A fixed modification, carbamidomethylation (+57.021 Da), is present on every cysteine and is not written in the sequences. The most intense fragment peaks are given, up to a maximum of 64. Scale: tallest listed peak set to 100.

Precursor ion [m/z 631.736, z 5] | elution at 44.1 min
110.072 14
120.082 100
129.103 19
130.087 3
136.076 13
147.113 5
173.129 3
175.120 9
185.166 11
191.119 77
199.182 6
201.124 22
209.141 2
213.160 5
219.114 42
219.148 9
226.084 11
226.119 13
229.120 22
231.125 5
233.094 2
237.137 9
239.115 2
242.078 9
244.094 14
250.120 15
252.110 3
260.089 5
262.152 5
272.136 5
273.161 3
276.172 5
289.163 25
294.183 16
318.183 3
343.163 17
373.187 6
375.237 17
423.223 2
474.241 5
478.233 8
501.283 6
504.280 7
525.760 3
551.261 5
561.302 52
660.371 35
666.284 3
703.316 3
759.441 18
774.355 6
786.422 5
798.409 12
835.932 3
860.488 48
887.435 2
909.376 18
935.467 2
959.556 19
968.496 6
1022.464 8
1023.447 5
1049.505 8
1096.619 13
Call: AFVENYPQFKKM(+15.99)SGTVSKHVTVVGELSR (high, 90%)
Formula: C141H224N38O42S | Monoisotopic mass: 3153.6281 Da | Intensity explained: 70% | Cleavages seen: 12 of 27 | Protein match: Vacuolar protein sorting-associated protein 45 (VPS45, Q9NRW7) | Protein positions: 313-340 | Protein's organism: Homo sapiens | Observed mass: 3153.644 Da | Stretches of unproven order: A1-F2, E4-K18
Interpreted peaks: y1 (175.12) | y2 (262.15) | y3 (375.24) | y4 (504.28) | y5 (561.30) | y6 (660.37) | y7 (759.44) | y8 (860.49) | y9 (959.56) | y10 (1096.62) | b2 (219.11) | b3 (318.18) | a2 (191.12) | int. TV-CO (173.13) | int. TV (201.12) | int. HV-CO (209.14) | int. EN-H2O (226.08) | int. PQ (226.12) | int. VE (229.12) | int. HV (237.14) | int. EN (244.09) | int. FK (276.17) | int. VEN (343.16) | int. PQF (373.19) | int. PQFK (501.28) | imm H (110.07) | imm F (120.08) | imm Y (136.08)

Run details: Organism: Homo sapiens. Cleaved with trypsin. Fragmentation used: HCD.